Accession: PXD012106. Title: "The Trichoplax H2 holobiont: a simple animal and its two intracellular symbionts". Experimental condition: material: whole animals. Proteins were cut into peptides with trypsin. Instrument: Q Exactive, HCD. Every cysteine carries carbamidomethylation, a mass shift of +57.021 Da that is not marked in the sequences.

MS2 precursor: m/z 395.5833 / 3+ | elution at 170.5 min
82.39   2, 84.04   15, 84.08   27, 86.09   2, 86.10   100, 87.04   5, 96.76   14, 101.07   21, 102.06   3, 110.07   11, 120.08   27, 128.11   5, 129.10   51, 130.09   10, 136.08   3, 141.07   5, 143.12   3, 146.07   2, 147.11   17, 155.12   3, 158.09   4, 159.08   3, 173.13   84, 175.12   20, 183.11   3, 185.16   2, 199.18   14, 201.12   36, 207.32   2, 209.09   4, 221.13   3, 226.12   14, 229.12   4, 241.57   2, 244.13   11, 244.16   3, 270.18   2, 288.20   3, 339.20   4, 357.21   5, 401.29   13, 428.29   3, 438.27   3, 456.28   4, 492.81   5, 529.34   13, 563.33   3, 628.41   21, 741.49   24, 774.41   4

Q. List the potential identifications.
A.
  TVDKLVQLIR (0.99)

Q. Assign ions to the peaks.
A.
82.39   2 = n/a, 84.04   15 = Imm-Q-NH3, 84.08   27 = Imm-K-NH3, 86.09   2 = n/a, 86.10   100 = Imm-L/I, 87.04   5 = n/a, 96.76   14 = n/a, 101.07   21 = Imm-Q, 102.06   3 = n/a, 110.07   11 = n/a, 120.08   27 = n/a, 128.11   5 = n/a, 129.10   51 = n/a, 130.09   10 = n/a, 136.08   3 = n/a, 141.07   5 = n/a, 143.12   3 = n/a, 146.07   2 = n/a, 147.11   17 = n/a, 155.12   3 = n/a, 158.09   4 = y1-NH3, 159.08   3 = n/a, 173.13   84 = a2, 175.12   20 = y1, 183.11   3 = b2-H2O, 185.16   2 = n/a, 199.18   14 = n/a, 201.12   36 = b2, 207.32   2 = n/a, 209.09   4 = n/a, 221.13   3 = n/a, 226.12   14 = n/a, 229.12   4 = n/a, 241.57   2 = n/a, 244.13   11 = int(DK), 244.16   3 = n/a, 270.18   2 = n/a, 288.20   3 = y2, 339.20   4 = n/a, 357.21   5 = int(DKL), 401.29   13 = y3, 428.29   3 = n/a, 438.27   3 = n/a, 456.28   4 = int(VDKL), 492.81   5 = y8^2, 529.34   13 = y4, 563.33   3 = n/a, 628.41   21 = y5, 741.49   24 = y6, 774.41   4 = n/a

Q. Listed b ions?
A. b2.

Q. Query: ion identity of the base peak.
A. The signal at m/z 86.10 corresponds to Imm-L/I, namely the immonium ion of leucine or isoleucine.

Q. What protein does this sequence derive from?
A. Pyruvate kinase (TRIADDRAFT_35480, B3RNS0, Trichoplax adhaerens), residues 17 to 26.